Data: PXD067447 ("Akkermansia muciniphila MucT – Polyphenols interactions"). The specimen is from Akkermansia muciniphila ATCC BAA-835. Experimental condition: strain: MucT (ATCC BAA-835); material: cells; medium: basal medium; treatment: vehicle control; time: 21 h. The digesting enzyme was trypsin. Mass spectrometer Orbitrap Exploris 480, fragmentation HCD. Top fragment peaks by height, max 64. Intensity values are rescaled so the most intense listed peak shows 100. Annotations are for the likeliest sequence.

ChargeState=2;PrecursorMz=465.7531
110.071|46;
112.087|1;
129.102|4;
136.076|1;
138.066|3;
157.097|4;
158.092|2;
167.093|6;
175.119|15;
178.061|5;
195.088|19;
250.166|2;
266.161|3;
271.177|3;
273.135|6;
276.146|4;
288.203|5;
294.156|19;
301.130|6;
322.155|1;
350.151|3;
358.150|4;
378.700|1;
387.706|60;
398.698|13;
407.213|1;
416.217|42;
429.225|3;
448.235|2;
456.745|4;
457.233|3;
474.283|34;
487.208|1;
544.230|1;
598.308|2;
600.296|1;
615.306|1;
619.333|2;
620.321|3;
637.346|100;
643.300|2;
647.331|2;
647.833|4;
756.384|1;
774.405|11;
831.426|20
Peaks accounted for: 175.119 is y1+ +R; 288.203 is y2+ +L; 474.283 is y3+ +W; 637.346 is y4+ +Y; 774.405 is y5+ +H; 387.706 is y5++; 831.426 is y6+ +G; 416.217 is y6++; 157.097 is b2+ +VG; 294.156 is b3+ +H; 643.300 is b5+ +YW; 322.155 is b5++; 756.384 is b6+ +L; 158.092 is y1-NH3+; 271.177 is y2-NH3+; 619.333 is y4-H2O+; 620.321 is y4-NH3+; 276.146 is b3-H2O+; 129.102 is a2+; 266.161 is a3+; 615.306 is a5+; 456.745 is precursor-H2O++; 457.233 is precursor-NH3++; 167.093 is internal GH-CO; 195.088 is internal GH; 273.135 is internal HY-CO; 301.130 is internal HY; 350.151 is internal YW; 358.150 is internal GHY; 487.208 is internal HYW; 544.230 is internal GHYW; 600.296 is internal HYWL; 110.071 is H immonium; 112.087 is R-NH3 immonium; 136.076 is Y immonium
Likeliest peptide: VGHYWLR [high]
Modified residues: none
Formula: C45H63N13O9
Precursor mass error: +4.8 ppm
Backbone bonds with an ion: 6 of 6
Protein match: Glucose-6-phosphate isomerase (pgi, B2UNS2)
Position in protein: 64-70
Precursor neutral mass: 929.492 Da
Cleavage: one end was not made by the enzyme